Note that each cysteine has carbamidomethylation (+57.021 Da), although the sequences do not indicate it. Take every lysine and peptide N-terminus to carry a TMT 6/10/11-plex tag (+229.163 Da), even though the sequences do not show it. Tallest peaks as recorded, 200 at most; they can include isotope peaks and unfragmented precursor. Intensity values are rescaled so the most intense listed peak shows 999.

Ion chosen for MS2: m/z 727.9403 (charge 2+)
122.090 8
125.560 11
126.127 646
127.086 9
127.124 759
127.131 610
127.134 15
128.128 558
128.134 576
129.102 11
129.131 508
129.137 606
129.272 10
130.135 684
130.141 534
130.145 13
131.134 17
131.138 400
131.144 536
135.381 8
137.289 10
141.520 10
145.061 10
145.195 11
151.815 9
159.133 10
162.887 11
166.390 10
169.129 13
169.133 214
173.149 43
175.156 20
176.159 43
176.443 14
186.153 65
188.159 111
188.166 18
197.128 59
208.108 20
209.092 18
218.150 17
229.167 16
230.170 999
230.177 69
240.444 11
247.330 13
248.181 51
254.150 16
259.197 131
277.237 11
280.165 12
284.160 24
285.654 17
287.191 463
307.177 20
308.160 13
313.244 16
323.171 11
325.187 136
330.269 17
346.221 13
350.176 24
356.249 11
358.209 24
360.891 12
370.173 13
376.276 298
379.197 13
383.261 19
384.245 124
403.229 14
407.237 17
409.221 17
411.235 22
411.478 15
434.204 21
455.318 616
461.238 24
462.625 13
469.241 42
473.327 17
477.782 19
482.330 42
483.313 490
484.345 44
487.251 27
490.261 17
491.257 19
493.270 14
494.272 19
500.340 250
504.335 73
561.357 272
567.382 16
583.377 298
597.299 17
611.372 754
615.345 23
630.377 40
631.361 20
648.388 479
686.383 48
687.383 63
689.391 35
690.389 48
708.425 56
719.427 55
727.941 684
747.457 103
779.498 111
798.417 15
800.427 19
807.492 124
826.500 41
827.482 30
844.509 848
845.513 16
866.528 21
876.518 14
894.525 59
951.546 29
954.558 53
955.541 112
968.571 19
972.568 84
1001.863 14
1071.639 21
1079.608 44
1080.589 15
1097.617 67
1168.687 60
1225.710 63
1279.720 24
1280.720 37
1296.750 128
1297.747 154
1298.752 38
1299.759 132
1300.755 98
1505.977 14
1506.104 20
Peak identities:
y1	376.276
y2	504.335
y3	561.357
y4	648.388
y5	747.457
y6	844.509
y7	972.568
y8	1071.639
y9	1168.687
b1	287.191
b2	384.245
b3	483.313
b4	611.372
b5	708.425
b6	807.492
b7	894.525
b8	951.546
b9	1079.608
y4-H2O	630.377
y4-NH3	631.361
y6-H2O	826.500
y6-NH3	827.482
y7-H2O	954.558
y7-NH3	955.541
y7-H2O++	477.782
b7-H2O	876.518
a1	259.197
a2	356.249
a3	455.318
a4	583.377
a6	779.498
a7	866.528
p-NH3++	719.427
p++	727.941
internal SG	145.061
internal PV-CO	169.133
internal PV	197.128
internal PVS	284.160
internal PVQ	325.187
internal PVSGQ	469.241
intact tag	230.170
reporter ion	126.127
reporter ion	127.124
reporter ion	127.131
reporter ion	127.134
reporter ion	128.128
reporter ion	128.134
reporter ion	129.131
reporter ion	129.137
reporter ion	130.135
reporter ion	130.141
reporter ion	130.145
reporter ion	131.134
reporter ion	131.138
reporter ion	131.144
y6 isotope	845.513
Sequence: GPVQPVSGQK
Estimated confidence: almost certain, 99%
Mods: only the fixed ones; Formula: C59[13C]8H113N15[15N]2O18; Precursor mass error: +0.1 ppm; Explained intensity: 85%; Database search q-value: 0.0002; Protein: Tubulin polyglutamylase complex subunit 2 (Tpgs2, Q6AXS8)

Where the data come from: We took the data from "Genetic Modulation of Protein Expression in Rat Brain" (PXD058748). The sample was sourced from Rattus norvegicus. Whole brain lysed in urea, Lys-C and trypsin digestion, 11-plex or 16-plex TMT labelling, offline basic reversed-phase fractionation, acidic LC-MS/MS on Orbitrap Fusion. Recorded for this sample: material: whole brain. Digested with trypsin. Fragment spectra were generated by HCD and measured on Orbitrap Fusion.